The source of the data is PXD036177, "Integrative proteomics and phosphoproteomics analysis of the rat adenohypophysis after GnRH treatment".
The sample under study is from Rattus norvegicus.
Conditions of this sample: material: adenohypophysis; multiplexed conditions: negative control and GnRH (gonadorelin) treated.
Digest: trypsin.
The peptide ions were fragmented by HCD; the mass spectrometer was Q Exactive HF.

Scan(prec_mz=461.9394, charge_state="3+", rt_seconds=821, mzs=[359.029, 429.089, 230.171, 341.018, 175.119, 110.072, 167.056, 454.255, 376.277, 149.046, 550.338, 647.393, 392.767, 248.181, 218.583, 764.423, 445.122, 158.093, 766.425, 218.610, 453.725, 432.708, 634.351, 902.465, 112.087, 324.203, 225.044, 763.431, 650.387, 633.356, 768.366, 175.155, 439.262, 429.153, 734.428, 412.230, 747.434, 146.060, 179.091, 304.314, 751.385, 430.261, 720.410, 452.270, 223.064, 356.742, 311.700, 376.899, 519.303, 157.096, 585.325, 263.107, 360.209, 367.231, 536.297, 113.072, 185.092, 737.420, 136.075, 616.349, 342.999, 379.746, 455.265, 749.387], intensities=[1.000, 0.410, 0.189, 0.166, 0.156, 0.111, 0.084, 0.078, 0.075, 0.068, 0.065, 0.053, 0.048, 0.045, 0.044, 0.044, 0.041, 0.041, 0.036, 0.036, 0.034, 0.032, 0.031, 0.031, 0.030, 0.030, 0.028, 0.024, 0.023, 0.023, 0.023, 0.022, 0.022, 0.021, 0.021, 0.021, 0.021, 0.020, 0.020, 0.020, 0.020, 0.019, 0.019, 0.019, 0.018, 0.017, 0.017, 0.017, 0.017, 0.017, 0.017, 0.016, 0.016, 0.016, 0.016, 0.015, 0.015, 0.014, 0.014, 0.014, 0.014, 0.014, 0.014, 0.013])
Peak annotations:
ion	m/z
immonium H	110.072
intact tag	230.171
y4++	324.203
b5-H2O++	360.209
b1	367.231
y1	376.277
b2	454.255
y3	550.338
y4	647.393
b4	650.387
y5	734.428
b5	737.420
Plausible peptides:
1) (tmt)-HSPVSPSSK(tmt) [probable]
PTMs: a TMT 6/10/11-plex tag on the N-terminus and a TMT 6/10/11-plex tag on K9
Mass error: +2.9 ppm
Intensity explained: 19%
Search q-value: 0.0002
Neutral mass: 1382.796 Da
Order not shown by the fragments: P3-V4